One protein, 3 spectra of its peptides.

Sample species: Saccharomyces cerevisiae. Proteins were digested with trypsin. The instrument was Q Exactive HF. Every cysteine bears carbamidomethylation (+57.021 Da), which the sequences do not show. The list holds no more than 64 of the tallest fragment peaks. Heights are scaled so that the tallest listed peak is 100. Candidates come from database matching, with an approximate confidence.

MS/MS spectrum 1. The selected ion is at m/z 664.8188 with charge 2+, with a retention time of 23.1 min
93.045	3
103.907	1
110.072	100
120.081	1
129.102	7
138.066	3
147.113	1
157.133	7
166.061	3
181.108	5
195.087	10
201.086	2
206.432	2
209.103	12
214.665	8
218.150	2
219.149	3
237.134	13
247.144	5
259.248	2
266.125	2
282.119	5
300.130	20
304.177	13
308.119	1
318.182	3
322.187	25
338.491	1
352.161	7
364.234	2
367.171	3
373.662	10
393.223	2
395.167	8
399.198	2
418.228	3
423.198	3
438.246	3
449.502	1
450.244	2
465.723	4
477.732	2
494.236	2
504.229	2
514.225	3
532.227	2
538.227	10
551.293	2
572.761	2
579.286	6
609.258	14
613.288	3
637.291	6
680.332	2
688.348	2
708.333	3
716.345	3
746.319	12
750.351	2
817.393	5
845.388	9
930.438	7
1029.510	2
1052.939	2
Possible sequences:
  AIHAGEHVDVHGS (prob. 99%)
Ions assigned: y3 300.130, y4 399.198, y5 514.225, y6 613.288, y7 750.351, y10(2+) 504.229, y11(2+) 572.761, b3 322.187, b4 393.223, b5 450.244, b6 579.286, b7 716.345, b9 930.438, b9(2+) 465.723, b10 1029.510, y3-H2O 282.119, b3-H2O 304.177, a2 157.133, a6 551.293, a7 688.348, int(HA-CO) 181.108, int(HG) 195.087, int(HA) 209.103, int(HV) 237.134, int(HAG) 266.125, int(HVD) 352.161, int(HAGE) 395.167, int(GEHV) 423.198, H immonium 110.072

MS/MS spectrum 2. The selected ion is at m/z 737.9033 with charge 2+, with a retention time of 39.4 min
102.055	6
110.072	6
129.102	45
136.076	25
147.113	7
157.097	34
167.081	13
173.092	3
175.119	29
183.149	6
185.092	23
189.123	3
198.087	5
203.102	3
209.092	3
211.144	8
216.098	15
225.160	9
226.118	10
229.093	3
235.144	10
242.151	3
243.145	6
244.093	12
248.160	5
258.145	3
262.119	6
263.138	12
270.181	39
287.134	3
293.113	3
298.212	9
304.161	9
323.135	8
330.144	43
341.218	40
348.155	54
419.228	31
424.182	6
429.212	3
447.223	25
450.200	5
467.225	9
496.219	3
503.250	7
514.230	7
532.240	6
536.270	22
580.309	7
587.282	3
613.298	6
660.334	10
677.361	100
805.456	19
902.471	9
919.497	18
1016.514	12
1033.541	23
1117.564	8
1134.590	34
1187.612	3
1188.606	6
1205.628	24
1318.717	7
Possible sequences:
  GVLATNNKPLYER (prob. 99%)
Ions assigned: y1 175.119, y2 304.161, y3 467.225, y4 580.309, y5 677.361, y6 805.456, y7 919.497, y8 1033.541, y9 1134.590, y10 1205.628, y11 1318.717, b2 157.097, b3 270.181, b4 341.218, y2-NH3 287.134, y3-NH3 450.200, y5-NH3 660.334, y7-NH3 902.471, y8-NH3 1016.514, y9-NH3 1117.564, y10-H2O 1187.612, y10-NH3 1188.606, a2 129.102, int(AT) 173.092, int(PL-CO) 183.149, int(TN-H2O) 198.087, int(PL) 211.144, int(TN) 216.098, int(NN) 229.093, int(NK) 243.145, int(YE) 293.113, int(PLYE) 503.250, E immonium 102.055, Y immonium 136.076

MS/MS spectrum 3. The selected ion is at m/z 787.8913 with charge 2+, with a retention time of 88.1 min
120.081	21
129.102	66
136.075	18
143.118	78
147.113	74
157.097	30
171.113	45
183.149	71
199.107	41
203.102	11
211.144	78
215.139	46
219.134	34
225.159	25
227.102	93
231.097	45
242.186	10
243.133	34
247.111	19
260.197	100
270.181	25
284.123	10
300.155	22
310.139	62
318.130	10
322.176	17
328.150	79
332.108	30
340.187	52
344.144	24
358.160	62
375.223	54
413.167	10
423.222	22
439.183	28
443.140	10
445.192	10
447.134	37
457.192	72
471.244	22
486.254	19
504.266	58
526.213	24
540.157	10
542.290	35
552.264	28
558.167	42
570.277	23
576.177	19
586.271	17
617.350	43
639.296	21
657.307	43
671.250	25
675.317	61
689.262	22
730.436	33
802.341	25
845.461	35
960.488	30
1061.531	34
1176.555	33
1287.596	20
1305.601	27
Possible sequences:
  VGIEDTDDLLEDIK (prob. 99%)
Ions assigned: y1 147.113, y2 260.197, y3 375.223, y4 504.266, y5 617.350, y6 730.436, y7 845.461, y8 960.488, y9 1061.531, y10 1176.555, y11 1305.601, b2 157.097, b3 270.181, y4-H2O 486.254, y11-H2O 1287.596, a2 129.102, a3 242.186, int(GIE) 300.155, int(DTD) 332.108, int(DDL) 344.144, int(IED) 358.160, int(TDDL) 445.192, int(DTDD) 447.134, int(DLLE) 471.244

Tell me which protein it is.
Cystathionine gamma-lyase (CYS3, P31373).

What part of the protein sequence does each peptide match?
AIHAGEHVDVHGS (13-25), GVLATNNKPLYER (215-227), VGIEDTDDLLEDIK (373-386).

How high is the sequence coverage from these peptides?
40 of 394 residues, which is 10%.